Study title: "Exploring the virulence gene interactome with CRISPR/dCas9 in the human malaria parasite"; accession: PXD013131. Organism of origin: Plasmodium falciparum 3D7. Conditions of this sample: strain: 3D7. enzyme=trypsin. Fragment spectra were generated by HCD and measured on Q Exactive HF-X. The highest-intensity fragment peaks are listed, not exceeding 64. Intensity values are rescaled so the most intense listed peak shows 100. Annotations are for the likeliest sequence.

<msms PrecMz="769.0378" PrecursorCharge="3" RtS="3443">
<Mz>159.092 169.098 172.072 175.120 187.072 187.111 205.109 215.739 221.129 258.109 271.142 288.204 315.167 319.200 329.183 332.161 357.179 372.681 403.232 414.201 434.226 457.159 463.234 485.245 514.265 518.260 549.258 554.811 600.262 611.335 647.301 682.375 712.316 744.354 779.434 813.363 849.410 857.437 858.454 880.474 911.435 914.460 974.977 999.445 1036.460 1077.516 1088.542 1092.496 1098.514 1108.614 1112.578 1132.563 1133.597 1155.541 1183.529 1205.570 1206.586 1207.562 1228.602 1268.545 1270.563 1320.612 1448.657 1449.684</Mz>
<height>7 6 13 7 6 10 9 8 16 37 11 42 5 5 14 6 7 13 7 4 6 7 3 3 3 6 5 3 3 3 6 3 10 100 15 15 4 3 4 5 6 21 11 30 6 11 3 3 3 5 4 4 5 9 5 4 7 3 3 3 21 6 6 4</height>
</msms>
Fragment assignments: y1+ at 175.120 | y2+ at 288.204 | y3+ at 403.232 | y4+ at 518.260 | y5+ at 647.301 | y6+ at 744.354 | y6++ at 372.681 | y7+ at 857.437 | y8+ at 914.460 | y9+ at 1077.516 | y11+ at 1320.612 | y18++ at 974.977 | b3+ at 258.109 | b4+ at 357.179 | b5+ at 414.201 | b7+ at 600.262 | b15+ at 1448.657 | a4+ at 329.183 | int. AD at 187.072 | int. PEDD at 457.159
Best match: AADVGADLSGKNEYGIPEDDIR, probability 0.99
PTMs: none; Formula: C97H153N27O38; Monoisotopic mass: 2304.0870 Da; Share of listed intensity explained: 51%; Backbone bonds with an ion: 14 of 21; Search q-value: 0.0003; Taxon: Plasmodium falciparum; Neutral mass: 2304.092 Da